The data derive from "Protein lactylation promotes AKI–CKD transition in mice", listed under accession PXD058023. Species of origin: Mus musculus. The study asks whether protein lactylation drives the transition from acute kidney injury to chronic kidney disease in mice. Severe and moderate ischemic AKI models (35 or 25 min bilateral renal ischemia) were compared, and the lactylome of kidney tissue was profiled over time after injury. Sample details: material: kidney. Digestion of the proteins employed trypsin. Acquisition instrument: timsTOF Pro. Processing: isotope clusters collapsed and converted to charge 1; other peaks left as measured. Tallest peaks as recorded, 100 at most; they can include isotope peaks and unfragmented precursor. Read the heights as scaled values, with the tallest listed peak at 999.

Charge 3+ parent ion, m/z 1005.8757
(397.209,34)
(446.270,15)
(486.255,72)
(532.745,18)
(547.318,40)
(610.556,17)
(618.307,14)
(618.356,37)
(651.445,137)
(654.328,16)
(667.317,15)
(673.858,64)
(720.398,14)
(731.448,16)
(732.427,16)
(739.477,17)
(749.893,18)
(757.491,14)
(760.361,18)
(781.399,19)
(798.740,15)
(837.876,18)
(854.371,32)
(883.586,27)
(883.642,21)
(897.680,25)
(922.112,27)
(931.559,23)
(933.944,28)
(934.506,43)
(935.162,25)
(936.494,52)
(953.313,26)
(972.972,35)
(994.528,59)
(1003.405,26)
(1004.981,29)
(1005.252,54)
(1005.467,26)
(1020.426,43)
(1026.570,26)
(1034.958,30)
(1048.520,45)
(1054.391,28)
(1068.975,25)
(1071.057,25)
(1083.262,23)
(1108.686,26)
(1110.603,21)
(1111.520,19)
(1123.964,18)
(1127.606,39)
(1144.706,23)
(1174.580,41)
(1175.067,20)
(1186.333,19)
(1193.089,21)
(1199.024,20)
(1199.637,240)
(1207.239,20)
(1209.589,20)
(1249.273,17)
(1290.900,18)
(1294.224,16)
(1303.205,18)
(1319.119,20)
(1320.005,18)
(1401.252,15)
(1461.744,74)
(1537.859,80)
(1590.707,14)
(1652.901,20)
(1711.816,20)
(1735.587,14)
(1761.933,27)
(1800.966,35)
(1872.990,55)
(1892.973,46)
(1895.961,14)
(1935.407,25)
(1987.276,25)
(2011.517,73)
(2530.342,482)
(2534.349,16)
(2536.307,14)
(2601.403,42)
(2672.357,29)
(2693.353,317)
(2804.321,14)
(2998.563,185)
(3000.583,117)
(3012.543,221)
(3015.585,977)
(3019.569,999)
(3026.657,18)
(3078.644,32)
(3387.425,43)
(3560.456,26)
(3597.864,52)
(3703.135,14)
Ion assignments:
y15 1761.933
y16 +M 1892.973
y18++ +K[hydroxyisobutyryl]I 1110.603
y21 +PNV 2530.342
y22 +A 2601.403
y24++ +SL 1401.252
y24+++ 934.506
b5 486.255
y17-H2O++ 994.528
b4-H2O 397.209
First choice: DVSLAPNVK[hydroxyisobutyryl]IMDWLPQTDLLAHPSIR [25%] / other [75%]